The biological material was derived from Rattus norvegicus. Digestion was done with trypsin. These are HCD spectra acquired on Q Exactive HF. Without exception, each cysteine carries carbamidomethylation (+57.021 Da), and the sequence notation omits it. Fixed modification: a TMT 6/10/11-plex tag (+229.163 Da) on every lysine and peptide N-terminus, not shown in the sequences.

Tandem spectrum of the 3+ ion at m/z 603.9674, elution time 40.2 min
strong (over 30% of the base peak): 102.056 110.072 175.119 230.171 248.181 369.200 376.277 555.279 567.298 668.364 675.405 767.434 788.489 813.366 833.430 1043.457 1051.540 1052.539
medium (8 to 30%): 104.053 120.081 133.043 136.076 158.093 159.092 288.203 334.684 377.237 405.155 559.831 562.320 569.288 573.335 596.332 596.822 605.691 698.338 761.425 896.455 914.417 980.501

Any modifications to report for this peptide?
No, nothing to report.

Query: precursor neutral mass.
Using (m/z − 1.00728) × 3, the mass is 1808.880 Da.

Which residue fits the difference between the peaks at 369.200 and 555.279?
Between the peaks lies a gap of 186.079, matching tryptophan (W), for which the residue mass is 186.079.

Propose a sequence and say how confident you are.
1. SSYMDTEVLWGHR [secure]

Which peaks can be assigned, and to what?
{"y1": 175.119, "y3": 369.200, "y4": 555.279, "y5": 668.364, "y5++": 334.684, "y6": 767.434, "b3": 567.298, "b4": 698.338, "b5": 813.366, "b6": 914.417, "b7": 1043.457, "y1-NH3": 158.093, "y8-NH3": 980.501, "Imm-E": 102.056, "Imm-M": 104.053, "Imm-H": 110.072, "Imm-Y": 136.076, "Imm-W": 159.092, "cleaved tag": 230.171}

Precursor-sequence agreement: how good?
m/z calculated: 603.9646. Resulting error: +4.7 ppm.

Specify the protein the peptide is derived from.
G protein-activated inward rectifier potassium channel 4 (Kcnj5, P48548), residues 320 to 332.

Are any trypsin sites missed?
None were missed.